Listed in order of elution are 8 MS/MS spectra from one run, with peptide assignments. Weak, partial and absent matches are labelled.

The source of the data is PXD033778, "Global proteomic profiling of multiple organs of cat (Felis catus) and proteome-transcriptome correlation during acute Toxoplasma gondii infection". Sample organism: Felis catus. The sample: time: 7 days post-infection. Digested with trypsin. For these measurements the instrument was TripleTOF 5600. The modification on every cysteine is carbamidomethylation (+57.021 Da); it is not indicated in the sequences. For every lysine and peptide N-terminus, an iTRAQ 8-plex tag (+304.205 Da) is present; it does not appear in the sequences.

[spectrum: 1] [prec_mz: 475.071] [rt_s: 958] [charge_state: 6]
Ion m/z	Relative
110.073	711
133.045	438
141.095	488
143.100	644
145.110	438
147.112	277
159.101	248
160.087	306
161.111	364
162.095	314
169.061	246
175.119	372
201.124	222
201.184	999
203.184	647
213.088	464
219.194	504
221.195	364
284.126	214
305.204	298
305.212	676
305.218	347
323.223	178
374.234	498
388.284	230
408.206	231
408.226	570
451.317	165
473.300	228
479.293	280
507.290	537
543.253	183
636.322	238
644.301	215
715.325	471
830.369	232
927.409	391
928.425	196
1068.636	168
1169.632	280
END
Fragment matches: no ion series assigned
Ranked matches: none found

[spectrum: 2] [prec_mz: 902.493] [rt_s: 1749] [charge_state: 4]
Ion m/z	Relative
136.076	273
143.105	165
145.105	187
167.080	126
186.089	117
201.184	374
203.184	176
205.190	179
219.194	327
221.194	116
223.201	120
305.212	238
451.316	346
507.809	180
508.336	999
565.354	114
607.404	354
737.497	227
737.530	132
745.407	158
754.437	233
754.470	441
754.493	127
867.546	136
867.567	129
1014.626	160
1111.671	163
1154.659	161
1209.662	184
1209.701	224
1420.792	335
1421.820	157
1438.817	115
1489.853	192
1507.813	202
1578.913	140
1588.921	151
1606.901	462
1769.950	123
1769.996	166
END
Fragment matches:
y2 508.336
b10 1606.901
y4 754.470
y3 607.404
y1 451.316
b8 1420.792
immonium Y 136.076
intact tag 305.212
b1 737.497
b9 1507.813
b4++ 507.809
b5 1111.671
y8 1154.659
b4 1014.626
b9-H2O++ 745.407
y5 867.567
b11 1769.950
Ranked matches:
1. KYGGPPPDSVYSGQQPSVGTEIFVGK	strong
Mods: only the fixed ones
Elemental formula: C143[13C]21H256N39[15N]3O48
Residues whose order the peaks leave open: Y2-G4, P6-D8, S12-V18, G19-E21

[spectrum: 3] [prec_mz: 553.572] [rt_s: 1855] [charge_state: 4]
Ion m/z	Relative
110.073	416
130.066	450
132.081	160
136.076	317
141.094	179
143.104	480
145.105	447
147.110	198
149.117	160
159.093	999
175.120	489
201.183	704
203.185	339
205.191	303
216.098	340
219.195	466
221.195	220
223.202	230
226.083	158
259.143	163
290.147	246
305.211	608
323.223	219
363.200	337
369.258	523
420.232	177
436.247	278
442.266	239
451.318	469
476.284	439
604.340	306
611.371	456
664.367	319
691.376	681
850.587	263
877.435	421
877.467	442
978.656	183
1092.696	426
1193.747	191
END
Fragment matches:
immonium W 159.093
y6 691.376
intact tag 305.211
b1++ 369.258
y1 175.120
b5++ 611.371
y7 877.467
y4 476.284
b4 1092.696
y3 363.200
y5 604.340
b2 850.587
b3 978.656
y2-NH3 259.143
Ranked matches:
1. KLQNEIWSQISTR	very strong
Mods: only the fixed ones
Elemental formula: C84[13C]14H163N27[15N]2O28
Residues whose order the peaks leave open: S11-T12

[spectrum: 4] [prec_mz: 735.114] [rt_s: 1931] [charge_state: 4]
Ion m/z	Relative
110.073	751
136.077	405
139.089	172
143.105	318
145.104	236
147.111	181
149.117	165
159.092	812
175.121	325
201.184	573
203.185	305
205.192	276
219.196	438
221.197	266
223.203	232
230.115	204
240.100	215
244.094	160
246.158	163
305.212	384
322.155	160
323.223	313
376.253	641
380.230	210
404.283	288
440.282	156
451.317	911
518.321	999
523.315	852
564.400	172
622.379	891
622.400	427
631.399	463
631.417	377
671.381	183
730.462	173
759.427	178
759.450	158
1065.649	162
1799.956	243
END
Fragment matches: no ion series assigned
Ranked matches: no confident match

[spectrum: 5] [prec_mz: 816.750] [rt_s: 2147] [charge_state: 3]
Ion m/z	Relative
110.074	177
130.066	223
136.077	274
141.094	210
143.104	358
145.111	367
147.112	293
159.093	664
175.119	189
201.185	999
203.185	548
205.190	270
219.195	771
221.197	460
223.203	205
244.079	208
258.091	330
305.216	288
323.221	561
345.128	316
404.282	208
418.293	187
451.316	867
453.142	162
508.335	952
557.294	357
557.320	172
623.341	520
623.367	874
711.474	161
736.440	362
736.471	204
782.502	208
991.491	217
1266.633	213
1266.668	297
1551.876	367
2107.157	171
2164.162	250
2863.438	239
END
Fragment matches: no ion series assigned
Ranked matches: no confident match

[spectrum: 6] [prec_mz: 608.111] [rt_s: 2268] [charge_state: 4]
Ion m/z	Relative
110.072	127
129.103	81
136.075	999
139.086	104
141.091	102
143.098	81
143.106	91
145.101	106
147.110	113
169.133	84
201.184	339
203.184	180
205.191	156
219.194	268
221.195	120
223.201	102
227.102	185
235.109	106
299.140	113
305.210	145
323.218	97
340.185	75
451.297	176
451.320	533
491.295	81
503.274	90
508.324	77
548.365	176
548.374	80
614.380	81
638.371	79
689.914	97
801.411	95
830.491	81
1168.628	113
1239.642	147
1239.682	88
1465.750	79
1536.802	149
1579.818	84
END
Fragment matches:
y1 451.320
b8++ 689.914
y13 1579.818
Ranked matches:
1. KIGEAEAAVIEAMGK	very weak

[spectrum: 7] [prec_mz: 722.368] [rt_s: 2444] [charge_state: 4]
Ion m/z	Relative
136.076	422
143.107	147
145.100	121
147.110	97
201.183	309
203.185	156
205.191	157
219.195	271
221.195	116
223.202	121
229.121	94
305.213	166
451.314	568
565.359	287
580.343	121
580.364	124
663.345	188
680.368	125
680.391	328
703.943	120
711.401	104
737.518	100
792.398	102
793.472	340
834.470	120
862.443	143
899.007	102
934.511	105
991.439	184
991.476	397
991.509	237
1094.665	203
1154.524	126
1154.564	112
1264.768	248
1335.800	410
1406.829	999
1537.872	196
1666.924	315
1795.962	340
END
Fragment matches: no ion series assigned
Ranked matches: unassigned
Seems to contain ions of: KIEDLGAAMEEALILDNK/4 at m/z 722.16, with y2 565.359, y3 680.391, y4 793.472, b4 1094.665, b6 1264.768, b7 1335.800, b10 1666.924, b11 1795.962

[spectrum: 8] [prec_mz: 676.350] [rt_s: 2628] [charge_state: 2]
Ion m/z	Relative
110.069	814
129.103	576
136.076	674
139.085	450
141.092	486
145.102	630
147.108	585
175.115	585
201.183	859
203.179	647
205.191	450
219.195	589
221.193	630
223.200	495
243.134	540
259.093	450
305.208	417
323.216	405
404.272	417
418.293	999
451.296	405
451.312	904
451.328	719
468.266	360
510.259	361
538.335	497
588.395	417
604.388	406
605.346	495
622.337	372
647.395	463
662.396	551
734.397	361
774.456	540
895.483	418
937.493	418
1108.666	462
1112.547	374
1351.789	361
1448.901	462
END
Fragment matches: no ion series assigned
Ranked matches: not identified